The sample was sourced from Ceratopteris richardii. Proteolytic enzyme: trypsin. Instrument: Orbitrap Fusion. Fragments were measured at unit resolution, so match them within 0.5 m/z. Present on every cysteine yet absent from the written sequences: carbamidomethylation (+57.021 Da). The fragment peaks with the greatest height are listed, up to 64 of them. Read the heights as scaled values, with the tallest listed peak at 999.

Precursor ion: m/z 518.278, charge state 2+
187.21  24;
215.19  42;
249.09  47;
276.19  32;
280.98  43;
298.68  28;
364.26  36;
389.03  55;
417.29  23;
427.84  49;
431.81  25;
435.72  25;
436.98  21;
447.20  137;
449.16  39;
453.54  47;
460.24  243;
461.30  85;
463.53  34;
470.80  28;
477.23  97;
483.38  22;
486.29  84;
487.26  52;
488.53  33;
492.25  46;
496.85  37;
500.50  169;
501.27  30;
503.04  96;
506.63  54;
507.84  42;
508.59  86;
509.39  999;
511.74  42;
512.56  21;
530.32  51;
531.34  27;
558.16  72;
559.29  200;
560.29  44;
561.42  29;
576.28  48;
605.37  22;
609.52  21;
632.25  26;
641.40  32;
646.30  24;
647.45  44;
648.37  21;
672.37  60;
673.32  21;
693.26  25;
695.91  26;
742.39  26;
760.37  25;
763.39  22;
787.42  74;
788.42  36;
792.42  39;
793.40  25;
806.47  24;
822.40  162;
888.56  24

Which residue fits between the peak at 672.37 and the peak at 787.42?
That is a gap of 115.05, so it matches aspartate (D) (residue mass 115.03).

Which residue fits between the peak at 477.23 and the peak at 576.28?
Observed 99.05, residue mass 99.07, matched to valine (V).

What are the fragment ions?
{"y2 +TR": 276.19, "y4 +AL": 460.24, "y5 +V": 559.29, "y6 +I": 672.37, "y7 +D": 787.42, "y8 +T": 888.56, "b2 +M[Oxidation]T": 249.09, "b4 +DI": 477.23, "b5 +V": 576.28, "b7 +AL": 760.37, "b5-H2O": 558.16, "b7-H2O": 742.39, "precursor-H2O^2": 509.39, "y4 13C": 461.30, "y5 13C": 560.29, "y6 13C": 673.32, "y7 13C": 788.42}

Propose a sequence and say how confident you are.
M[Oxidation]TDIVALTR, 99%

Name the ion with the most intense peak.
Peak m/z 509.39 -> precursor-H2O^2: the whole peptide after loss of water.

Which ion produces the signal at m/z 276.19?
You are looking at y2 at m/z 276.19, which corresponds to the last 2 residues (TR), charge 1+.

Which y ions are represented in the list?
y2, y4, y5, y6, y7 and y8.